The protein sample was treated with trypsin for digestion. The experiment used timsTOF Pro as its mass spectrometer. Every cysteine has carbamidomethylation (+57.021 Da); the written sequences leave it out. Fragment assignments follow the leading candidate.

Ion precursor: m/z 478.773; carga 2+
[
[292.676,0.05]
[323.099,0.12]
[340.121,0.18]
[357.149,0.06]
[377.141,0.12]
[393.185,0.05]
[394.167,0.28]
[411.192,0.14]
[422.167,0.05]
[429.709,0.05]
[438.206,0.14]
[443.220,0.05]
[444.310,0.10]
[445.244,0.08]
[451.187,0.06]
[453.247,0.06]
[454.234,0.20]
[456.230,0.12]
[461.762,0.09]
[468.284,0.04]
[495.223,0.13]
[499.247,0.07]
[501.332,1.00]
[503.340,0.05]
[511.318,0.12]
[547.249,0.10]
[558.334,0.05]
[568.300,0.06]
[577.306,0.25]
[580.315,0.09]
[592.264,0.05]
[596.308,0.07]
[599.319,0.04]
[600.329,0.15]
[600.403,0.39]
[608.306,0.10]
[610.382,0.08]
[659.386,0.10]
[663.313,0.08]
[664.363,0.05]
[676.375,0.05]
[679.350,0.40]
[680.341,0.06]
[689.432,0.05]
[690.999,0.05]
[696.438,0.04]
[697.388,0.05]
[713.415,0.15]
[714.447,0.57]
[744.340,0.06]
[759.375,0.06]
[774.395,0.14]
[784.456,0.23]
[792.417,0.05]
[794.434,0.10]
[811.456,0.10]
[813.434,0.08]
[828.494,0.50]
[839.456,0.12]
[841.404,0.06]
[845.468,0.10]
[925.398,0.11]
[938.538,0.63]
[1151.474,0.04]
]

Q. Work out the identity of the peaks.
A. 444.310 [y4] | 501.332 [y5] | 600.403 [y6] | 714.447 [y7] | 828.494 [y8] | 357.149 [b3] | 811.456 [y8-NH3] | 340.121 [b3-NH3] | 438.206 [b4-H2O] | 495.223 [b5-H2O] | 608.306 [b6-H2O] | 679.350 [b7-H2O] | 680.341 [b7-NH3] | 792.417 [b8-H2O]

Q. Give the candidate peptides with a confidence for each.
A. QNNVGLALK
Estimated confidence: very strong, 99%